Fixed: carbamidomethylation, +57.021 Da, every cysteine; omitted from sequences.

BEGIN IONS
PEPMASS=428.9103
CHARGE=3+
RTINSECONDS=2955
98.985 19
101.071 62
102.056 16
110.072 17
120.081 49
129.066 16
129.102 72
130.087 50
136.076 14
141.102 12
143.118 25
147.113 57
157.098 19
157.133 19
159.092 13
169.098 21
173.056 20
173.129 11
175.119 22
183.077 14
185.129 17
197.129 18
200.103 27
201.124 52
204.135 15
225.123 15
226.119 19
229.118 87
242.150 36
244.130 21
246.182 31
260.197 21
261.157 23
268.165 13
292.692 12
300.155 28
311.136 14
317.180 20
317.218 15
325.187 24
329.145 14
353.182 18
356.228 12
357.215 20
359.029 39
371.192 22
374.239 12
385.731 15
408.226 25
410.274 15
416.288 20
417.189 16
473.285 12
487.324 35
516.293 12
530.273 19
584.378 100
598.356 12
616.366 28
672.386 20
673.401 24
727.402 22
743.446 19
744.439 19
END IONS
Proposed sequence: VEAQLQELQVK
Probability: 0.99
Modified residues: none
Monoisotopic mass: 1283.7085 Da
Mass error: +0.4 ppm
Backbone bonds with an ion: 7 of 10
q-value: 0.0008
From protein: Myosin-9 (MYH9, P35579)
Position in protein: 1250-1260
Taxon: Homo sapiens
Precursor neutral mass: 1283.709 Da
Order not fixed by the main ion series: V1-E2, Q4-Q6
Peak annotations:
m/z 101.07: Imm-Q
m/z 102.06: Imm-E
m/z 129.10: y1-H2O+
m/z 130.09: y1-NH3+
m/z 147.11: y1+
m/z 201.12: a2+
m/z 229.12: b2+
m/z 246.18: y2+
m/z 300.16: b3+
m/z 311.14: internal EAQ-H2O
m/z 329.15: internal EAQ
m/z 353.18: internal LQE-H2O
m/z 356.23: y3-H2O+
m/z 357.22: y3-NH3+
m/z 371.19: internal LQE
m/z 374.24: y3+
m/z 487.32: y4+
m/z 598.36: y5-H2O+
m/z 616.37: y5+
m/z 727.40: y6-NH3+

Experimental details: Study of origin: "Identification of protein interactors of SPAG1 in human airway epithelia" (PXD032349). The sample was prepared from Homo sapiens. Digestion: trypsin. Instrument: Q Exactive HF; fragmentation: HCD.